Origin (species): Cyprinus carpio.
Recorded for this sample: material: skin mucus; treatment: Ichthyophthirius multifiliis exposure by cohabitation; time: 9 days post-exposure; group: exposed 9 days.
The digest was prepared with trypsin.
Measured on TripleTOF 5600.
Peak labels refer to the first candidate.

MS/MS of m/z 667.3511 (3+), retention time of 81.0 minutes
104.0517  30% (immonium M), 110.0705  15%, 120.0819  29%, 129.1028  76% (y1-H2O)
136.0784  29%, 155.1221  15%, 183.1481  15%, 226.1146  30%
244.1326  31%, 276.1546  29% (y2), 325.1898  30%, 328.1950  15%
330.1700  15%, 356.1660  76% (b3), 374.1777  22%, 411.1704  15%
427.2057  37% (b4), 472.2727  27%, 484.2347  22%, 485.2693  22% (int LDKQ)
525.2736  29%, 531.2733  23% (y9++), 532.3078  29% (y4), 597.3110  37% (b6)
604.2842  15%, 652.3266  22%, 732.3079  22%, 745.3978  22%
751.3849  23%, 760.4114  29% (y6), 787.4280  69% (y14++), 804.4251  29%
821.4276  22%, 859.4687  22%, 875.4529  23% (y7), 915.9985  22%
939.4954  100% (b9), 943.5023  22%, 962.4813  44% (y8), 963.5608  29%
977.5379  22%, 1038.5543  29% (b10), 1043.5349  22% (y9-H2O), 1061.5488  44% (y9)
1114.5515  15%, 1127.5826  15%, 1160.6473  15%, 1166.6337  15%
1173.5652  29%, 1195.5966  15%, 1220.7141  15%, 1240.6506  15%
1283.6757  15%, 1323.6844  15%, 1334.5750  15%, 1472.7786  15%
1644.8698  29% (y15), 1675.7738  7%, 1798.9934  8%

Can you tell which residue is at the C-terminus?
K = lysine.

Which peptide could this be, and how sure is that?
* (pyro)-QLMAGLDKVVSDLDKQEK (very high)

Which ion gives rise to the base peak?
The peak at m/z 939.4954 is b9: the first 9 residues (QLMAGLDKV), charge 1+.

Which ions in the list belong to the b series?
b3, b4, b6, b9 and b10.